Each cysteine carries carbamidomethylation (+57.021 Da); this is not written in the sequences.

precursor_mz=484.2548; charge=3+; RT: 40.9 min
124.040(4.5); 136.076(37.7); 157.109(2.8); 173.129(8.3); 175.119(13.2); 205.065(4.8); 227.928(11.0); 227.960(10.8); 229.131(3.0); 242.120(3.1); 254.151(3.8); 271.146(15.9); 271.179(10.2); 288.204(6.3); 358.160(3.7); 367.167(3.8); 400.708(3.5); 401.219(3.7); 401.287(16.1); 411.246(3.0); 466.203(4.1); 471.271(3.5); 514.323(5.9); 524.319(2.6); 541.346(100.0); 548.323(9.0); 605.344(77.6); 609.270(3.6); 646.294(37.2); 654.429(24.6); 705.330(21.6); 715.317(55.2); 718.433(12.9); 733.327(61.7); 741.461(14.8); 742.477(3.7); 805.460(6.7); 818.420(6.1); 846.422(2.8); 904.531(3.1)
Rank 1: RNPDYSIGM[Oxidation]LLR
Conf.: high
Modifications: oxidation on M9 | Formula: C62H103N19O19S | Explained intensity: 85% | Cleavages seen: 8 of 11 | Neutral mass: 1449.743 Da
Peaks accounted for: 136.076: Imm-Y; 157.109: y1-H2O; 175.119: y1; 205.065: GM[Oxidation] internal; 242.120: b4 2+; 271.179: y2-NH3; 288.204: y2; 358.160: b6-H2O 2+; 367.167: b6 2+; 401.287: y3; 466.203: b4-NH3; 541.346: y5-CH4SO; 548.323: y4; 605.344: y5; 646.294: b5; 654.429: y6-CH4SO; 705.330: a6; 715.317: b6-H2O; 718.433: y6; 733.327: b6; 741.461: y7-CH4SO; 805.460: y7; 904.531: y8-CH4SO

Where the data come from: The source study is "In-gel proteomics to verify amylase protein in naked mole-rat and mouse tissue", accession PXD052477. The study covers Mus musculus and Heterocephalus glaber. Recorded for this sample: extract: in-gel tryptic digest. Digestion: trypsin. Fragmentation was carried out by HCD, with Orbitrap Exploris 480 as the instrument.